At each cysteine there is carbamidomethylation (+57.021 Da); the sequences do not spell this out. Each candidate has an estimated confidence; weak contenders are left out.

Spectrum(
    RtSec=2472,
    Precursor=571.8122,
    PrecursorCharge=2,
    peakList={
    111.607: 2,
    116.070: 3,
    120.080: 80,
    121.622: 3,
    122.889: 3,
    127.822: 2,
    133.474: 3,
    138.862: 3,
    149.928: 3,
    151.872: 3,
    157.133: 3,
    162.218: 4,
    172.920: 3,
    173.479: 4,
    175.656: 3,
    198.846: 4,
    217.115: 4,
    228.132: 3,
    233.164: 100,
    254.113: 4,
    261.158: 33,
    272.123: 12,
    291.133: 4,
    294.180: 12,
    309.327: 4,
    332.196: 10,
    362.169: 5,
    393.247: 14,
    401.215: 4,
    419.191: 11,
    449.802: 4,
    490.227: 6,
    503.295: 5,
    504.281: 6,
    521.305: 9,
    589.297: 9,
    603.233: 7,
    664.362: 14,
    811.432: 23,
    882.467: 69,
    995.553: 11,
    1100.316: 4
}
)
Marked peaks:
233.164 → a2+
120.080 → imm. F
882.467 → y7+
261.158 → b2+
811.432 → y6+
393.247 → y3+
664.362 → y5+
294.180 → y2+
272.123 → int(E[Methyl]Q)
995.553 → y8+
419.191 → int(FE[Methyl]Q)
332.196 → b3+
521.305 → y4+
504.281 → y4-NH3+
490.227 → int(AFE[Methyl]Q)
362.169 → int(AFE[Methyl])
503.295 → y4-H2O+
254.113 → int(E[Methyl]Q-H2O)
291.133 → int(FE[Methyl])
228.132 → int(QV)
Proposed peptide: FLAFE[Methyl]QVFK
Conf.: very likely, 90%
Elemental formula: C58H83N11O13; Explained intensity: 84%; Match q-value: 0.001; Protein match: Glutamate dehydrogenase (Fjoh_0708, A5FM33); Location: 106-114; Species: Flavobacterium johnsoniae

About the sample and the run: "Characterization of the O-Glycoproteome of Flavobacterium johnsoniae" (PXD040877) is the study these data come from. Species: Flavobacterium johnsoniae UW101. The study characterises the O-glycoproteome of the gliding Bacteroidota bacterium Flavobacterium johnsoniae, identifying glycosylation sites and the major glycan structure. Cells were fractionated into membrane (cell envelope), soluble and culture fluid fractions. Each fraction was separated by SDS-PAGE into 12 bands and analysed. The sample: strain: UW101; material: soluble fraction; extract: SDS-PAGE gel bands, trypsin digest. The digesting enzyme was trypsin. Tandem mass spectra were obtained on Orbitrap Fusion Lumos.